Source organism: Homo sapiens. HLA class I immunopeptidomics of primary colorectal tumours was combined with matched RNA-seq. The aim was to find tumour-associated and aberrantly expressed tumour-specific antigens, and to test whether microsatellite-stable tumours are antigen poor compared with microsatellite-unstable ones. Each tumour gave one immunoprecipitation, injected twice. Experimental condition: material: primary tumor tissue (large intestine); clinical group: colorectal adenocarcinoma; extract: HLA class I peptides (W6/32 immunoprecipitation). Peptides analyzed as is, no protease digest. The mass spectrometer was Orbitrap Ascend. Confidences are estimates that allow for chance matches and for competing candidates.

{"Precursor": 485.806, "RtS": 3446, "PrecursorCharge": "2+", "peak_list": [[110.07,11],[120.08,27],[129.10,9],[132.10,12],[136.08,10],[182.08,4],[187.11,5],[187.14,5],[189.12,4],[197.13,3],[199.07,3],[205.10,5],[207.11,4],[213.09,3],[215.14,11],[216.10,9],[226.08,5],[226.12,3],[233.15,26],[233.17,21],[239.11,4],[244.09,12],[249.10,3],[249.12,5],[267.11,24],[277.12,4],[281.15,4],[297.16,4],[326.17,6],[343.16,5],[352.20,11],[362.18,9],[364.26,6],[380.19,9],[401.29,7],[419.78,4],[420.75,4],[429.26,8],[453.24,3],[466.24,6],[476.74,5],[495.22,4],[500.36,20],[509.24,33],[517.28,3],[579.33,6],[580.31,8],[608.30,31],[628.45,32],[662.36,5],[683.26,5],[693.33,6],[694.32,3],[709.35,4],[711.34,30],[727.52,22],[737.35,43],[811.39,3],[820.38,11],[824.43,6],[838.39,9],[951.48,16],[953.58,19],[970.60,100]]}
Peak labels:
132.10: y1 +L
401.29: y3 +LR
500.36: y4 +V
628.45: y5 +K
727.52: y6 +V
364.26: y6^2
244.09: b2 +NE
343.16: b3 +V
419.78: y7-H2O^2
226.08: b2-H2O
453.24: b4-H2O
216.10: a2
970.60: precursor
Rank 1: NEVKVLRL
Match probability: 0.99
PTMs: none
Formula: C43H79N13O12
Theoretical neutral mass: 969.5971 Da
Intensity explained: 32%
Bonds covered: 5 of 7
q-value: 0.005
Organism: Homo sapiens
Neutral mass: 969.597 Da